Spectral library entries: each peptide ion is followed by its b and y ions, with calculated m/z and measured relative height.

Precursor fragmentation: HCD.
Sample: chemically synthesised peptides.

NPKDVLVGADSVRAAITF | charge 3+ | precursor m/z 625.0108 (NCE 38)
166.086 (1000) y1+
212.103 (166) b2+
267.134 (458) y2+
340.198 (75) b3+
455.225 (186) b4+
554.293 (169) b5+
667.377 (230) b6+
676.370 (46) b13++
678.393 (61) y6+
711.889 (28) b14++
747.407 (86) b15++
766.446 (50) b7+
777.462 (23) y7+
803.949 (20) b16++
823.467 (27) b8+
864.494 (76) y8+
979.521 (73) y9+
1107.579 (86) y11+

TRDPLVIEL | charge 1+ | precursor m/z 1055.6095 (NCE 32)
258.156 (116) b2+
373.183 (1000) b3+
583.320 (84) b5+
682.388 (140) b6+
683.434 (60) y6+
795.472 (101) b7+
924.515 (368) b8+
954.562 (29) y8+

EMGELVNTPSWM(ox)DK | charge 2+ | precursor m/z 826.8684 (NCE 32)
147.113 (75) y1+
261.090 (112) b2+
262.140 (92) y2+
318.112 (216) b3+
409.175 (202) y3+
447.154 (195) b4+
560.238 (98) b5+
595.254 (146) y4+
659.307 (27) b6+
682.286 (85) y5+
779.339 (1000) y6+
874.398 (18) b8+
880.387 (248) y7+
994.430 (580) y8+
1093.498 (367) y9+
1206.582 (188) y10+
1392.646 (85) y12+

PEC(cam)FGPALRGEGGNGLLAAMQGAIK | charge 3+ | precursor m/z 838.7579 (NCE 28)
147.113 (227) y1+
227.103 (1000) b2+
260.197 (185) y2+
331.234 (60) y3+
387.133 (812) b3+
388.255 (239) y4+
516.314 (149) y5+
534.202 (172) b4+
591.223 (102) b5+
607.785 (54) b11++
647.354 (172) y6+
718.392 (341) y7+
721.828 (46) b14++
750.338 (192) b15++
789.429 (570) y8+
806.880 (190) b16++
821.938 (76) y17++
863.422 (98) b17++
878.480 (28) y18++
898.941 (52) b18++
902.513 (391) y9+
934.460 (72) b19++
962.525 (294) y20++
991.036 (469) y21++
1028.498 (28) b9+
1064.570 (236) y22++
1072.618 (65) y11+
1209.107 (61) y24++
1300.704 (33) y14+
1612.754 (27) b16+

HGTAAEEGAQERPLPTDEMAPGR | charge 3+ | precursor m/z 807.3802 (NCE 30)
175.119 (75) y1+
195.088 (1000) b2+
296.135 (206) b3+
329.193 (97) y3+
367.172 (117) b4+
400.230 (37) y4+
438.210 (122) b5+
487.224 (51) y9++
531.271 (88) y5+
541.231 (15) b11++
567.252 (101) b6+
619.281 (69) b12++
660.313 (331) y6+
670.343 (108) y12++
696.295 (73) b7+
724.350 (58) b14++
734.864 (34) y13++
798.894 (90) y14++
824.353 (25) b9+
834.412 (42) y15++
862.923 (311) y16++
880.914 (134) b17++
927.444 (258) y17++
945.435 (60) b18++
973.441 (156) y9+
991.965 (245) y18++
1010.955 (38) b19++
1027.484 (290) y19++
1046.474 (95) b20++
1063.003 (419) y20++
1081.454 (24) b11+
1113.526 (593) y21++
1142.037 (988) y22++
1183.578 (135) y11+

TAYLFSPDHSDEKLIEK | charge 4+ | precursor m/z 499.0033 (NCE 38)
147.113 (1000) y1+
173.092 (990) b2+
276.155 (647) y2+
336.155 (379) b3+
380.234 (63) y6++
389.239 (361) y3+
437.558 (50) y11+++
502.324 (345) y4+
549.793 (699) y9++
573.286 (191) b15+++
607.307 (291) y10++
630.419 (127) y5+
655.833 (753) y11++
699.349 (622) y12++
759.461 (182) y6+
772.883 (161) y13++
874.488 (117) y7+
961.520 (436) y8+
1098.579 (208) y9+
1213.606 (107) y10+
1310.659 (112) y11+

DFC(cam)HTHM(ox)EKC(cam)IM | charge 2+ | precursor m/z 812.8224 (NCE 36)
150.058 (197) y1+
263.103 (326) b2+
263.142 (315) y2+
399.653 (197) b6++
423.133 (310) b3+
423.173 (131) y3+
473.171 (214) b7++
537.692 (245) b8++
551.268 (239) y4+
560.192 (440) b4+
601.740 (781) b9++
661.240 (729) b5+
680.311 (103) y5+
681.755 (1000) b10++
738.297 (278) b11++
798.299 (478) b6+
827.346 (87) y6+
945.334 (182) b7+
964.405 (121) y7+
1065.453 (83) y8+
1074.377 (255) b8+
1202.472 (124) b9+

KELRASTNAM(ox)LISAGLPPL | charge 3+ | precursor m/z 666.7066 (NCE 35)
132.102 (71) y1+
229.155 (653) y2+
258.145 (24) b2+
326.207 (1000) y3+
486.267 (66) b9++
559.785 (205) b10++
616.327 (204) b11++
672.869 (74) b12++
780.414 (70) b15++
814.445 (28) y16++
836.956 (32) b16++
900.490 (26) b8+
971.527 (37) b9+
1118.562 (49) b10+

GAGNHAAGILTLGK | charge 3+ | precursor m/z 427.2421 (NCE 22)
129.066 (152) b2+
147.113 (54) y1+
204.134 (68) y2+
209.637 (27) y4++
254.617 (22) b6++
266.179 (106) y5++
317.218 (77) y3+
322.721 (27) y6++
375.188 (51) b9++
490.798 (70) y10++
531.350 (276) y5+
576.330 (1000) y12++
579.263 (60) b7+
636.285 (133) b8+
701.456 (77) y7+
749.369 (161) b9+
772.493 (46) y8+

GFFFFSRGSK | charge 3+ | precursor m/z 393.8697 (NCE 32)
147.113 (102) y1+
205.097 (113) b2+
234.145 (30) y2+
267.653 (13) y5++
291.166 (54) y3+
341.188 (139) y6++
414.722 (234) y7++
447.267 (29) y4+
488.256 (78) y8++
534.299 (416) y5+
681.368 (1000) y6+
828.436 (269) y7+

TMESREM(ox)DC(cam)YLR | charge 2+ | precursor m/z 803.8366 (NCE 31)
175.119 (383) y1+
233.095 (141) b2+
288.203 (35) y2+
362.138 (43) b3+
451.266 (38) y3+
579.755 (21) y8++
605.271 (60) b5+
611.297 (1000) y4+
623.271 (279) y9++
687.792 (20) y10++
726.324 (112) y5+
734.314 (67) b6+
873.359 (37) y6+
996.376 (276) b8+
1002.402 (55) y7+
1156.407 (34) b9+
1319.470 (52) b10+
1432.554 (60) b11+

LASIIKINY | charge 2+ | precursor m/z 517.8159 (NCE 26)
182.081 (112) y1+
185.128 (610) b2+
272.160 (145) b3+
296.124 (47) y2+
382.239 (14) y6++
385.245 (62) b4+
409.208 (24) y3+
425.755 (38) y7++
427.279 (8) b8++
461.274 (19) y8++
498.329 (20) b5+
537.303 (173) y4+
626.424 (43) b6+
650.387 (544) y5+
739.508 (50) b7+
763.471 (149) y6+
850.503 (1000) y7+
853.551 (89) b8+
921.540 (228) y8+

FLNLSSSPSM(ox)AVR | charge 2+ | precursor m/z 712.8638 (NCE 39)
175.119 (498) y1+
261.160 (1000) b2+
274.187 (93) y2+
338.676 (31) y6++
345.224 (151) y3+
375.203 (730) b3+
488.287 (24) b4+
492.260 (23) y4+
579.292 (57) y5+
676.345 (307) y6+
763.377 (147) y7+
850.409 (300) y8+
937.441 (452) y9+
1050.525 (75) y10+
1164.568 (73) y11+